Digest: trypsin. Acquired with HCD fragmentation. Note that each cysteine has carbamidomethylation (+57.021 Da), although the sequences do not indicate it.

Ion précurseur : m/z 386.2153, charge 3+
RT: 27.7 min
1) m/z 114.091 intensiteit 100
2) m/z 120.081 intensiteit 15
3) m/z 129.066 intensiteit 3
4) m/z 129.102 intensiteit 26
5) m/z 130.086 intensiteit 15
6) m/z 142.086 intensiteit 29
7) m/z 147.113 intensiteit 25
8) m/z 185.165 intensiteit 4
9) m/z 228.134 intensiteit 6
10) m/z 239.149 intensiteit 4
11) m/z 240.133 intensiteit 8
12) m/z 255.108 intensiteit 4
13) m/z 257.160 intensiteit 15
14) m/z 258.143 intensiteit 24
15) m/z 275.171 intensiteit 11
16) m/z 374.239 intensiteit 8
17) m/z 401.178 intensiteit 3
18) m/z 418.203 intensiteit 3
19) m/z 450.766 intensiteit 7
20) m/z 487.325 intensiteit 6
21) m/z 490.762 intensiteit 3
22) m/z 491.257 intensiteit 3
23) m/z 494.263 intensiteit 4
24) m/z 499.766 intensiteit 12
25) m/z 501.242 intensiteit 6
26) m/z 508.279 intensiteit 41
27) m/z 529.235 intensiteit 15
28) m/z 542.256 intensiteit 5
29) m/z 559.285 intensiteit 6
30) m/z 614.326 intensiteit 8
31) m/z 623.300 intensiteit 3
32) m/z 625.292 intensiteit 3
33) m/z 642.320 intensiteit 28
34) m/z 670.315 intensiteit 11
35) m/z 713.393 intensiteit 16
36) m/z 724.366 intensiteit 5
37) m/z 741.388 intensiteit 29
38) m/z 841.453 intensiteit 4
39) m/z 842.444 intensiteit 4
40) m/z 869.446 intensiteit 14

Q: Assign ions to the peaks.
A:
  147.113 y1
  275.171 y2
  374.239 y3
  487.325 y4
  450.766 y7²⁺
  508.279 y8²⁺
  142.086 b1
  542.256 b4
  670.315 b5
  129.102 y1-H2O
  130.086 y1-NH3
  257.160 y2-H2O
  258.143 y2-NH3
  499.766 y8-NH3²⁺
  114.091 a1
  642.320 a5
  228.134 internal-VQ
  401.178 internal-DRE
  529.235 internal-DREQ

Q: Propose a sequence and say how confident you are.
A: [+42.0106]-VDREQLVQK
Match probability: 99%

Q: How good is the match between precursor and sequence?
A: Referenced to the computed m/z of 386.2155, the error is -0.6 ppm.